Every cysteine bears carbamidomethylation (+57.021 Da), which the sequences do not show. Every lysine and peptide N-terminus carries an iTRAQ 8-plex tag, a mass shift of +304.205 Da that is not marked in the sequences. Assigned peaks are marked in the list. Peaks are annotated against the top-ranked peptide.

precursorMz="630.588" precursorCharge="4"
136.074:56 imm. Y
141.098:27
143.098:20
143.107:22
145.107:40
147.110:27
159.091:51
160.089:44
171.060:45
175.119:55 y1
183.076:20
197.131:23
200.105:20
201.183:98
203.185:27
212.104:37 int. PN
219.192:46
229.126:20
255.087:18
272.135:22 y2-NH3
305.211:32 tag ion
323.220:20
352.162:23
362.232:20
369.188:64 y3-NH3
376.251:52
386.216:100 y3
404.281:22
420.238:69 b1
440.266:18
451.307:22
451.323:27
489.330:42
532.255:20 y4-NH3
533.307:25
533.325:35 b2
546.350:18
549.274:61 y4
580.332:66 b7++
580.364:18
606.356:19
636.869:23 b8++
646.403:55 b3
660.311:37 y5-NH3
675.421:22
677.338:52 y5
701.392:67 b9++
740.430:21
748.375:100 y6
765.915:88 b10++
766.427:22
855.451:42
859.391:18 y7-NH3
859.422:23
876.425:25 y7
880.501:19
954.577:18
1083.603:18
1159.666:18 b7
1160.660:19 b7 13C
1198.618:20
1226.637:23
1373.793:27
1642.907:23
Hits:
  DIILREDLEELQAQYPNR (99%)
Modified residues: only the fixed ones
Elemental formula: C103[13C]7H179N30[15N]O36
Theoretical neutral mass: 2518.3334 Da
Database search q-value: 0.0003
Protein match: NADH-cytochrome b5 reductase 1 (Cyb5r1, Q9DB73)
Taxon: Mus musculus
Observed mass: 2518.323 Da
Order not shown by the fragments: L4-D7, P16-N17

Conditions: Sample: Mus musculus. Conditions of this sample: material: cultured fibroblast cells; time: 24 h treatment; medium: DMEM with 10% fetal bovine serum; mixed in run: normal NIH-3T3 and Ras-transformed NIH-3T3 cells treated with vehicle (DMSO), geldanamycin, PU-H71 or pochoxime A. Peptides were generated by digestion with trypsin. Measurements were performed with TripleTOF 5600 as the instrument.